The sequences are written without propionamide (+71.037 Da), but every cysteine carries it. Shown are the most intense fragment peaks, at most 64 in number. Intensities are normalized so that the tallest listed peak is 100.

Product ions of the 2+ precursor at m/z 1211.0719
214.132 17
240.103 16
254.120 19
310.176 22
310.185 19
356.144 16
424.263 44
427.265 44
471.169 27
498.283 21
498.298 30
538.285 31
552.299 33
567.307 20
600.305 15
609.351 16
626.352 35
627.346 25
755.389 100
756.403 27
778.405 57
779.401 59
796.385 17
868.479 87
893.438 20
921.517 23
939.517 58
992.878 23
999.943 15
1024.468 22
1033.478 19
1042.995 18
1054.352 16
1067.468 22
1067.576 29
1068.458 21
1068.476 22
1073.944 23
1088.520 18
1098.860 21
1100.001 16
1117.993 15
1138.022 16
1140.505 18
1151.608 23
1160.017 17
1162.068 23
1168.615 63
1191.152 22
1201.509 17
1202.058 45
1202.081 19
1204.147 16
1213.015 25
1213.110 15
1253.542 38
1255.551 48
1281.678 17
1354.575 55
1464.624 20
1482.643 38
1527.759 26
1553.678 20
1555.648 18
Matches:
1. LLEAAEQLAQTGECDPEEIYK (prob. 99%)
Molecular formula: C104H165N25O39S
Theoretical neutral mass: 2420.1417 Da
Mass error: -5.2 ppm
Intensity explained: 49%
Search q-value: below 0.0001
Protein's organism: Homo sapiens
Precursor neutral mass: 2420.129 Da
Order not fixed by the main ion series: L1-E3, G12-E13, P16-E17, E18-I19, Y20-K21
Peak identities:
214.132 17 ?
240.103 16 ?
254.120 19 ?
310.176 22 y2
310.185 19 ?
356.144 16 internal PEE
424.263 44 ?
427.265 44 ?
471.169 27 internal DPEE
498.283 21 ?
498.298 30 b5
538.285 31 ?
552.299 33 y4
567.307 20 ?
600.305 15 ?
609.351 16 ?
626.352 35 ?
627.346 25 b6
755.389 100 b7
756.403 27 ?
778.405 57 y6
779.401 59 ?
796.385 17 ?
868.479 87 b8
893.438 20 y7
921.517 23 b9-H2O
939.517 58 b9
992.878 23 ?
999.943 15 ?
1024.468 22 y18-H2O 2+
1033.478 19 y18 2+
1042.995 18 ?
1054.352 16 ?
1067.468 22 y8
1067.576 29 b10
1068.458 21 ?
1068.476 22 y8 iso1
1073.944 23 ?
1088.520 18 ?
1098.860 21 ?
1100.001 16 ?
1117.993 15 ?
1138.022 16 ?
1140.505 18 ?
1151.608 23 b11-NH3
1160.017 17 ?
1162.068 23 ?
1168.615 63 b11
1191.152 22 ?
1201.509 17 ?
1202.058 45 ?
1202.081 19 prec-H2O 2+
1204.147 16 ?
1213.015 25 ?
1213.110 15 ?
1253.542 38 y10
1255.551 48 ?
1281.678 17 ?
1354.575 55 y11
1464.624 20 y12-H2O
1482.643 38 y12
1527.759 26 ?
1553.678 20 y13
1555.648 18 ?

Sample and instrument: The sample was taken from Homo sapiens. The sample: material: cerebral cortex; clinical group: chronic traumatic encephalopathy; extract: sarkosyl-insoluble fraction. Digested with trypsin. The experiment used timsTOF Pro as its mass spectrometer.